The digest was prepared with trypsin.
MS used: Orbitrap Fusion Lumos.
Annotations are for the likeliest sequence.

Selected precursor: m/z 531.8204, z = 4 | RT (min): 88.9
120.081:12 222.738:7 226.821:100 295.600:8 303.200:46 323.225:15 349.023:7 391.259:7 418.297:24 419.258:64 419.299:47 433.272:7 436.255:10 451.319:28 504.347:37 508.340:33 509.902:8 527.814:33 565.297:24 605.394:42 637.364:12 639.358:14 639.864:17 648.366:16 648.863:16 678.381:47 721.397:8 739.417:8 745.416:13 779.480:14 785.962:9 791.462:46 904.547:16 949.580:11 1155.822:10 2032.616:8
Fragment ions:
451.319,y1
508.340,y2
605.394,y3
303.200,y3^2
436.255,b1
565.297,b2
678.381,b3
791.462,b4
904.547,b5
Suggested sequence: (+304.21)-MELLLLSNSTLPGK(+304.21)
Reliability: confident
Mods: a TMTpro tag on the N-terminus and a TMTpro tag on K14
Share of listed intensity explained: 35%
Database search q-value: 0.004
Precursor neutral mass: 2123.252 Da
Order not shown by the fragments: L6-L11